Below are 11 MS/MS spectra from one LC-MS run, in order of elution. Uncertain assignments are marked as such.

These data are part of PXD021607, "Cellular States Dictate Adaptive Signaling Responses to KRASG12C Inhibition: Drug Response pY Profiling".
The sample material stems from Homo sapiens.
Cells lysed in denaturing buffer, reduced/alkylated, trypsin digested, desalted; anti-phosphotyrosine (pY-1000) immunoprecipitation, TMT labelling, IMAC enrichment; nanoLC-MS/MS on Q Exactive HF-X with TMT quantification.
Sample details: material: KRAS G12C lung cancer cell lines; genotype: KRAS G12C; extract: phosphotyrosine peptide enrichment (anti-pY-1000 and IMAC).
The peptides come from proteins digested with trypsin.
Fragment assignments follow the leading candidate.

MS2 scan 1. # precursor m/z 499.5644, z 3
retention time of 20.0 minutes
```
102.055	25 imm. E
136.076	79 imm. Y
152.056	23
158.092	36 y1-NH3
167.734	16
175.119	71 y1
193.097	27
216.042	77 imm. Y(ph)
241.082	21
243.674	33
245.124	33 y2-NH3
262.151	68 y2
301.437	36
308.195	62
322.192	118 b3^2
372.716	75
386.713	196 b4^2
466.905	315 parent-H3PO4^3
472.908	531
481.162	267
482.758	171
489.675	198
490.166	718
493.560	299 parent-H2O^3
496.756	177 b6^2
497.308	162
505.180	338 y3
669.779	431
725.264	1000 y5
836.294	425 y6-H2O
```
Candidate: [TMT6plex]-RQEEGYY[Phospho]SR - confident
Modifications: a TMT 6/10/11-plex tag on the N-terminus and phosphorylation on Y7
Calculated monoisotopic mass: 1495.6660 Da
Measured neutral mass: 1495.671 Da

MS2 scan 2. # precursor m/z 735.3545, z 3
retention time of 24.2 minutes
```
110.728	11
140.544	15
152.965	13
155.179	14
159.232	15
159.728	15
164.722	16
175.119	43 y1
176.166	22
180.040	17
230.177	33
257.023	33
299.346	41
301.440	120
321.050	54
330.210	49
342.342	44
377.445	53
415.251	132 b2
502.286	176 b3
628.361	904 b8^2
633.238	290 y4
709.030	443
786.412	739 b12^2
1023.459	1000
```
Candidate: [TMT6plex]-GQSPPSK[TMT6plex]DGSGDY[Phospho]QSR - likely; or [TMT6plex]-GQSPPSK[TMT6plex]DGSGDYQS[Phospho]R - unlikely
Measured neutral mass: 2203.042 Da

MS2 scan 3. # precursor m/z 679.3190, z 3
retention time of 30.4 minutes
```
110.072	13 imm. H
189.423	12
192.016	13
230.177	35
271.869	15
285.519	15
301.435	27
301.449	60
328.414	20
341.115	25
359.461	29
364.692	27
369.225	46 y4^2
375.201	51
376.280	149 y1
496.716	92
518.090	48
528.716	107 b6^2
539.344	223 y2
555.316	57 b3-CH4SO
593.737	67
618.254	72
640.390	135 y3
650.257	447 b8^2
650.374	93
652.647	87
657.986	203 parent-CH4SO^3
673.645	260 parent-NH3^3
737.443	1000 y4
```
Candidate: [TMT6plex]-M[Oxidation]QNHGY[Phospho]ENPTYK[TMT6plex] - probable
Modifications: a TMT 6/10/11-plex tag on the N-terminus, oxidation on M1, phosphorylation on Y6 and a TMT 6/10/11-plex tag on K12
Calculated monoisotopic mass: 2034.9276 Da
Measured neutral mass: 2034.935 Da

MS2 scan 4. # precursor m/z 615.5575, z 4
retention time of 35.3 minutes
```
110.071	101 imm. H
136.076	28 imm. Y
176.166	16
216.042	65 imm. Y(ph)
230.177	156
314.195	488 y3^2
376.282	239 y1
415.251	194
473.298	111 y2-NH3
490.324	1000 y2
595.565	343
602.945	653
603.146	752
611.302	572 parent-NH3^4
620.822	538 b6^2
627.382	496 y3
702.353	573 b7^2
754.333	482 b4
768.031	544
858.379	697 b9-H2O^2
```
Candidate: [TMT6plex]-DMYDK[TMT6plex]EYY[Phospho]SVHNK[TMT6plex] - likely; or [TMT6plex]-DMYDK[TMT6plex]EY[Phospho]YSVHNK[TMT6plex] - unlikely; or [TMT6plex]-DMYDK[TMT6plex]EYYS[Phospho]VHNK[TMT6plex] - unlikely
Measured neutral mass: 2458.201 Da

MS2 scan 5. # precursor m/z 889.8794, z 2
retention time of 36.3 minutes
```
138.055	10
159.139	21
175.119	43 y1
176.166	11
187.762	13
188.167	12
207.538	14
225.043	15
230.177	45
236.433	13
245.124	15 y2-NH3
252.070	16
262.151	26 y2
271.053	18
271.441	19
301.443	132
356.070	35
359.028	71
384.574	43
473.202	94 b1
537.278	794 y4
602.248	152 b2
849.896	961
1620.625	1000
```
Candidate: [TMT6plex]-Y[Phospho]ESSSYTDQFSR - probable
Modifications: a TMT 6/10/11-plex tag on the N-terminus and phosphorylation on Y1
Calculated monoisotopic mass: 1777.7399 Da
Measured neutral mass: 1777.744 Da

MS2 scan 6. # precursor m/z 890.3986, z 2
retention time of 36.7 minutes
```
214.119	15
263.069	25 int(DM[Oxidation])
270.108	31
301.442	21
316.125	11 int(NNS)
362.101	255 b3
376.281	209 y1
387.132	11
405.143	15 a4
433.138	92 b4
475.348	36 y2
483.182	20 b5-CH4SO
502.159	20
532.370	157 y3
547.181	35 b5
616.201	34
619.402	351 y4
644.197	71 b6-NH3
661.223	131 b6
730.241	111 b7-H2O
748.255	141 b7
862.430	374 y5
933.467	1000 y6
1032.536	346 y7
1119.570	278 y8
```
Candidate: [Acetyl]-GDM[Oxidation]ANNSVAY[Phospho]SGVK[TMT6plex] - confident
Modifications: acetylation on the N-terminus, oxidation on M3, phosphorylation on Y10 and a TMT 6/10/11-plex tag on K14
Calculated monoisotopic mass: 1778.7749 Da
Measured neutral mass: 1778.783 Da

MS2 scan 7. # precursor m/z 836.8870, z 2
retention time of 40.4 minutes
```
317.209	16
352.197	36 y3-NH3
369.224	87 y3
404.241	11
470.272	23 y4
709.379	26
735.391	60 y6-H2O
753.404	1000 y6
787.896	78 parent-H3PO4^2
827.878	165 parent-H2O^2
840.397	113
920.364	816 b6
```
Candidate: [TMT6plex]-SSSY[Phospho]ADPWTPPR - probable
Modifications: a TMT 6/10/11-plex tag on the N-terminus and phosphorylation on Y4
Calculated monoisotopic mass: 1671.7497 Da
Measured neutral mass: 1671.759 Da

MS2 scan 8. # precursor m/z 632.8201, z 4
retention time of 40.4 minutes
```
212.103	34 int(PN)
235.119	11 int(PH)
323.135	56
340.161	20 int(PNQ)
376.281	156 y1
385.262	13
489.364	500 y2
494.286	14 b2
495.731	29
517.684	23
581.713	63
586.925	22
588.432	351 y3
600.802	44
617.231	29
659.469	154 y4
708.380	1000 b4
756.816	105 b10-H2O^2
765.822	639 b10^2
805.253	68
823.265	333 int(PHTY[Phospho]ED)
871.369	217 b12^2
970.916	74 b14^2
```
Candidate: [TMT6plex]-TYVDPHTY[Phospho]EDPNQAVLK[TMT6plex] - probable
Modifications: a TMT 6/10/11-plex tag on the N-terminus, phosphorylation on Y8 and a TMT 6/10/11-plex tag on K17
Calculated monoisotopic mass: 2527.2402 Da
Measured neutral mass: 2527.251 Da

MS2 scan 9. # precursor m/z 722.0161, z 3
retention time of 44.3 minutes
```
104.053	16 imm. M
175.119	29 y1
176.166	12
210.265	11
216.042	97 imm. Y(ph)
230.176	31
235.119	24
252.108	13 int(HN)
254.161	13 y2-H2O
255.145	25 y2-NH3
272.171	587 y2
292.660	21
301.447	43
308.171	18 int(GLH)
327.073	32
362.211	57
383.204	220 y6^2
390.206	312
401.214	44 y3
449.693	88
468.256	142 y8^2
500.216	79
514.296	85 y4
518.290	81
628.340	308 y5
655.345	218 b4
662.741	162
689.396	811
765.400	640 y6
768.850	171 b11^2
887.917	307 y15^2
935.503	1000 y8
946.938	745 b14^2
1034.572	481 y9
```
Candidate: [TMT6plex]-C[Carbamidomethyl]PPAY[Phospho]TMVGLHNLEPR - confident
Modifications: a TMT 6/10/11-plex tag on the N-terminus, carbamidomethylation on C1 and phosphorylation on Y5
Calculated monoisotopic mass: 2163.0209 Da
Measured neutral mass: 2163.026 Da

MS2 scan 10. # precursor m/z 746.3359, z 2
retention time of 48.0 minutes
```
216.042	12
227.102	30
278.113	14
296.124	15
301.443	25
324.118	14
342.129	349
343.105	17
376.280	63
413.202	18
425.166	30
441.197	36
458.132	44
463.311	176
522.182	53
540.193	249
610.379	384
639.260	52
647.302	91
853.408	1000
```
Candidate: no peptide assigned
Measured neutral mass: 1490.657 Da

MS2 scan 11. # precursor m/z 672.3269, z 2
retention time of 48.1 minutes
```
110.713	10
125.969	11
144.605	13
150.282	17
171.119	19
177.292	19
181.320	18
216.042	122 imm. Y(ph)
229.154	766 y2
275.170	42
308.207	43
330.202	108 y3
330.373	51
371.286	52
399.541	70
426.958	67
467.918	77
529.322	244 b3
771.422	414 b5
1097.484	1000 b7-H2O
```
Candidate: [TMT6plex]-AIDNQY[Phospho]TPL - probable
Modifications: a TMT 6/10/11-plex tag on the N-terminus and phosphorylation on Y6
Calculated monoisotopic mass: 1342.6373 Da
Measured neutral mass: 1342.639 Da